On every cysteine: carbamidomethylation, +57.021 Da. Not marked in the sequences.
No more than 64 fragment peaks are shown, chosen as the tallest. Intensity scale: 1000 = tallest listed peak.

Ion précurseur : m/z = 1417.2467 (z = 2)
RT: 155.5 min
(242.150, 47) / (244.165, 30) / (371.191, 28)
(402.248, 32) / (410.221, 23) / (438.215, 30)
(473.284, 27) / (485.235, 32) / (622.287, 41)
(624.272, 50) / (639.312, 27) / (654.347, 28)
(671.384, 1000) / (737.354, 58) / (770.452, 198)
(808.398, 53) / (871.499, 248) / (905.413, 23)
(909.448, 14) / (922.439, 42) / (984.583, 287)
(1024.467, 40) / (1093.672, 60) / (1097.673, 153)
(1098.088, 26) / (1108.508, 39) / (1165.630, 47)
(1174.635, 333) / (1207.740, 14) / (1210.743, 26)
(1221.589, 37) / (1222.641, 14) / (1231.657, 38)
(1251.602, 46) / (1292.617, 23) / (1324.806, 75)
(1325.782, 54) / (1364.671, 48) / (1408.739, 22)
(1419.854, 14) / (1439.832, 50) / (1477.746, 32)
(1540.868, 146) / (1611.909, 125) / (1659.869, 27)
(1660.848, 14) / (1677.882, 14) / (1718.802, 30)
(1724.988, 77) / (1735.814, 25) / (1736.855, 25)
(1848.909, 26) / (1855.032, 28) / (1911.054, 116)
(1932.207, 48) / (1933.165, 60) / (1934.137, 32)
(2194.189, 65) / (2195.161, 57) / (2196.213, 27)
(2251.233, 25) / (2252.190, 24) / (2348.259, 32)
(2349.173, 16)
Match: IQENPGPWGELATDNIILTVPTANLR at M+1 [0.90]
Chemical formula: C126H202N34O40
Calculated monoisotopic mass: 2831.4818 Da
Intensity explained: 78%
Bond coverage: 18 of 25
Protein's organism: Homo sapiens
Residues whose order the peaks leave open: I1-Q2, P5-G6, P7-W8, G9-E10, P21-T22, N24-R26
Assigned peaks:
(242.150, 47) = b2 / (244.165, 30) = none / (371.191, 28) = b3
(402.248, 32) = y3 / (410.221, 23) = none / (438.215, 30) = internal PGPW
(473.284, 27) = y4 / (485.235, 32) = b4 / (622.287, 41) = b6-NH3
(624.272, 50) = none / (639.312, 27) = b6 / (654.347, 28) = none
(671.384, 1000) = y6 / (737.354, 58) = none / (770.452, 198) = y7
(808.398, 53) = none / (871.499, 248) = y8 / (905.413, 23) = b8-NH3
(909.448, 14) = none / (922.439, 42) = b8 / (984.583, 287) = y9
(1024.467, 40) = none / (1093.672, 60) = none / (1097.673, 153) = y10
(1098.088, 26) = none / (1108.508, 39) = b10 / (1165.630, 47) = y22-H2O²⁺
(1174.635, 333) = y22²⁺ / (1207.740, 14) = none / (1210.743, 26) = y11
(1221.589, 37) = b11 / (1222.641, 14) = y23-H2O²⁺ / (1231.657, 38) = y23²⁺
(1251.602, 46) = none / (1292.617, 23) = b12 / (1324.806, 75) = y12
(1325.782, 54) = none / (1364.671, 48) = none / (1408.739, 22) = none
(1419.854, 14) = none / (1439.832, 50) = y13 / (1477.746, 32) = none
(1540.868, 146) = y14 / (1611.909, 125) = y15 / (1659.869, 27) = none
(1660.848, 14) = none / (1677.882, 14) = none / (1718.802, 30) = b16-NH3
(1724.988, 77) = y16 / (1735.814, 25) = b16 / (1736.855, 25) = none
(1848.909, 26) = b17 / (1855.032, 28) = none / (1911.054, 116) = y18
(1932.207, 48) = none / (1933.165, 60) = none / (1934.137, 32) = none
(2194.189, 65) = y20 / (2195.161, 57) = none / (2196.213, 27) = none
(2251.233, 25) = none / (2252.190, 24) = none / (2348.259, 32) = y22
(2349.173, 16) = none

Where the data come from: The sample analysed here came from Homo sapiens. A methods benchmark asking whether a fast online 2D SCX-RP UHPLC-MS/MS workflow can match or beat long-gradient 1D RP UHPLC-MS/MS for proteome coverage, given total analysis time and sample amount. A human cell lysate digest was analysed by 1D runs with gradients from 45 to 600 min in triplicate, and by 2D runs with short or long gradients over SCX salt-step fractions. Recorded for this sample: run type: fraction series; material: cell lysate tryptic digest; method: 2D SCX-RP UHPLC-MS/MS, long gradients; fraction: SCX 20 mM salt step. Protease: trypsin. Precursors were fragmented using HCD.